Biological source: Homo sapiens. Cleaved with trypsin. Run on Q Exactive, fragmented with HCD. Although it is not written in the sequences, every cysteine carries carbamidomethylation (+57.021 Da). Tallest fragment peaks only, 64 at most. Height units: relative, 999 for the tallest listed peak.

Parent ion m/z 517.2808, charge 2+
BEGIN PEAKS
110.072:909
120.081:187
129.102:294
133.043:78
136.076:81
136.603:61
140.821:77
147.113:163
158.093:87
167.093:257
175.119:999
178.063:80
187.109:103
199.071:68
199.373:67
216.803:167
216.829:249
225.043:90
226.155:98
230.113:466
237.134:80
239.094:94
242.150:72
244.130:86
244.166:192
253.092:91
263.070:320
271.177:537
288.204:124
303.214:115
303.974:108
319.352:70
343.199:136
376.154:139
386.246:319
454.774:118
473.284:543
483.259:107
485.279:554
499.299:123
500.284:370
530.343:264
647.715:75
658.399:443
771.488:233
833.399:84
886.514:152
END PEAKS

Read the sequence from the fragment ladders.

Precursor record: m/z 517.2808 | charge 2+ | neutral mass 1032.547 Da.

Start at 19.018 (water plus a proton) and follow the y series from the C-terminus:
y1 175.119: +156.101 = R
y2 303.214: +128.095 = K
y4 530.343: +227.129 = possibly A + R, or L/I + N, or Q + V
y5 658.399: +128.056 = Q
y6 771.488: +113.089 = L/I
y7 886.514: +115.026 = D
Final y -> MH+: 147.04 = M(+15.99)

b series from the N-terminal end, starting value H+ (1.007):
b2 263.070: +262.063 = possibly D + M(+15.99), or M + M
b3 376.154: +113.084 = L/I

Reading, N- to C-terminus: M[Oxidation]DLQ[gap 227.129]KR (unresolved stretches are given as masses). Read L as L or I.

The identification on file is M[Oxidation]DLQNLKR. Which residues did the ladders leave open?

NL accounts for the 227.129 gap (calc. 227.127).
Its calculated mass is 1032.539 Da, and the precursor gives 1032.547.

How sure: 99%
Fragment annotation:
- y(1), 175.119
- y(2), 303.214
- y(4), 530.343
- y(5), 658.399
- y(6), 771.488
- y(6)^2, 386.246
- y(7), 886.514
- b(2), 263.070
- b(3), 376.154
- y(1)-17, 158.093
- b(2)-64, 199.071
- parent-64^2, 485.279